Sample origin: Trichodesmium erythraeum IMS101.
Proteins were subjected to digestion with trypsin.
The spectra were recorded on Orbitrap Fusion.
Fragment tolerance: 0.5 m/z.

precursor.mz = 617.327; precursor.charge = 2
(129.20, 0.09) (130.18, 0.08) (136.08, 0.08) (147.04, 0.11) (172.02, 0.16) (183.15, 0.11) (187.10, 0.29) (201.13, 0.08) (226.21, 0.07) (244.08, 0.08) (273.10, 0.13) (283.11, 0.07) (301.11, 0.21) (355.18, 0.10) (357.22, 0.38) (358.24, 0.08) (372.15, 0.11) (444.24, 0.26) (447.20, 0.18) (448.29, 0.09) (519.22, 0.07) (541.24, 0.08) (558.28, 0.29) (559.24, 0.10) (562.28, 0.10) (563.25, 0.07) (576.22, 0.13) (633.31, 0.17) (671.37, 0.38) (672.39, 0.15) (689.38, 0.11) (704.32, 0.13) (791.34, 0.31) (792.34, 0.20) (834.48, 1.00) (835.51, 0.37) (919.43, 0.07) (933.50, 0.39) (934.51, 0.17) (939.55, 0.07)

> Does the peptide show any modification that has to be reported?
No modifications to list.

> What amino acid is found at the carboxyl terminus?
Lysine, i.e. K.

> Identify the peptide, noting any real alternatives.
GGGEVYLNSPIK, secure

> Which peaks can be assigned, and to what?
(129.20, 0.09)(unassigned) (130.18, 0.08)(unassigned) (136.08, 0.08)(imm Y) (147.04, 0.11)(y1) (172.02, 0.16)(b3) (183.15, 0.11)(unassigned) (187.10, 0.29)(unassigned) (201.13, 0.08)(unassigned) (226.21, 0.07)(unassigned) (244.08, 0.08)(unassigned) (273.10, 0.13)(a4) (283.11, 0.07)(b4-H2O) (301.11, 0.21)(b4) (355.18, 0.10)(unassigned) (357.22, 0.38)(y3) (358.24, 0.08)(y3 iso1) (372.15, 0.11)(a5) (444.24, 0.26)(y4) (447.20, 0.18)(unassigned) (448.29, 0.09)(unassigned) (519.22, 0.07)(unassigned) (541.24, 0.08)(y5-NH3) (558.28, 0.29)(y5) (559.24, 0.10)(y5 iso1) (562.28, 0.10)(unassigned) (563.25, 0.07)(b6) (576.22, 0.13)(unassigned) (633.31, 0.17)(unassigned) (671.37, 0.38)(y6) (672.39, 0.15)(y6 iso1) (689.38, 0.11)(unassigned) (704.32, 0.13)(unassigned) (791.34, 0.31)(unassigned) (792.34, 0.20)(unassigned) (834.48, 1.00)(y7) (835.51, 0.37)(y7 iso1) (919.43, 0.07)(unassigned) (933.50, 0.39)(y8) (934.51, 0.17)(y8 iso1) (939.55, 0.07)(unassigned)

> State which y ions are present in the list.
y1, y3, y4, y5, y6, y7 and y8.